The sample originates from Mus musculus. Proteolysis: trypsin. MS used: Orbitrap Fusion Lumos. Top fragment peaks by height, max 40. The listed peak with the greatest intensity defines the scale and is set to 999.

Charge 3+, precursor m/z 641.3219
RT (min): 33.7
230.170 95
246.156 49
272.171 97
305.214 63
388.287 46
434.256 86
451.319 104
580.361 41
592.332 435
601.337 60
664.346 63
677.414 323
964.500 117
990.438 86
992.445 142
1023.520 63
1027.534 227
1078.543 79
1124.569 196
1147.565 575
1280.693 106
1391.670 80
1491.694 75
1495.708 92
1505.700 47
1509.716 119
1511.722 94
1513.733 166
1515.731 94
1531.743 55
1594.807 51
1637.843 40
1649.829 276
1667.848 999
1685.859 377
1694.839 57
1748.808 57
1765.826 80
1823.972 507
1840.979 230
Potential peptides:
  [+304.2071]-ETESGRNS[+79.9663]PEK[+304.2071] (98%)
Modifications: a TMTpro tag on the N-terminus, phosphorylation on S8 and a TMTpro tag on K11
Monoisotopic mass: 1920.9439 Da
Explained intensity: 22%
Cleavages seen: 7 of 10
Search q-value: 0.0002
Precursor neutral mass: 1920.944 Da
Order not shown by the fragments: T2-E3, S4-R6
Fragment ions: 305.214 (whole tag) | 434.256 (b(1)) | 451.319 (y(1)) | 580.361 (y(2)) | 664.346 (b(3)) | 677.414 (y(3)) | 964.500 (b(6)) | 1078.543 (b(7)) | 1147.565 (b(8)-H3PO4)